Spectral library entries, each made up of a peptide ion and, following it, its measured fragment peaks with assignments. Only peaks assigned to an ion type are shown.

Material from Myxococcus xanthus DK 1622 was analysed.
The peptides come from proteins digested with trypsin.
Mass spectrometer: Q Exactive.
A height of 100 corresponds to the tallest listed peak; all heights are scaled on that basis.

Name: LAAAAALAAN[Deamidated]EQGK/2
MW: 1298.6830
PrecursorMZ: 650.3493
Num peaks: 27
101.072 27 imm. Q
115.087 15 int. AA-CO
129.102 41 y1-H2O
130.086 16 y1-NH3
143.082 24 int. AA
147.113 25 y1
157.134 45 a2
185.129 100 b2
187.071 31 int. AN[Deamidated]
204.135 24 y2
214.118 43 int. AAA
256.166 80 b3
285.156 47 int. AAAA
299.206 18 a4
327.202 38 b4
332.194 40 y3
370.246 24 a5
398.240 44 b5
461.236 38 y4
469.275 33 b6
576.264 54 y5
647.300 69 y6
718.337 71 y7
831.418 54 y8
902.458 49 y9
973.500 31 y10
1044.532 18 y11
Estimated probability: 99%

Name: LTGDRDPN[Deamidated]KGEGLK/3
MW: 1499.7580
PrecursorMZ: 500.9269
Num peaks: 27
129.103 61 y1-H2O
130.086 20 y1-NH3
147.113 37 y1
187.144 31 a2
213.088 9 int. DP
215.139 15 b2
244.093 4 int. GEG
244.166 9 a3
307.680 4 y6-NH3^2
316.192 5 y6^2
317.218 16 y3
341.181 6 int. PN[Deamidated]K
373.707 5 y7^2
413.226 18 y8-H2O^2
422.232 69 y8^2
444.183 18 int. GDRD
503.282 30 y5
557.796 8 y10^2
631.378 40 y6
634.812 8 y12-H2O^2
643.821 48 y12^2
658.316 100 b6
685.342 11 y13-H2O^2
694.345 62 y13^2
746.402 28 y7
843.459 19 y8
870.396 4 b8
Estimated probability: 99%

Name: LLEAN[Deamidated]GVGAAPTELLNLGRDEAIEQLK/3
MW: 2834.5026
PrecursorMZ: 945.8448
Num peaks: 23
199.181 98 a2
227.176 92 b2
228.134 10 int. LN
243.133 14 int. LE
260.197 15 y2
314.170 15 int. LEA
356.219 36 b3
388.255 14 y3
427.253 10 b4
517.300 20 y4
830.461 8 y7
970.027 65 y17^2
1005.548 38 y18^2
1041.076 11 y19^2
1069.578 100 y20^2
1119.105 20 y21^2
1147.623 34 y22^2
1205.140 51 y23^2
1240.663 34 y24^2
1296.672 10 y25-NH3^2
1305.182 13 y25^2
1352.694 45 y26-H2O^2
1939.048 17 y17
Estimated probability: 99%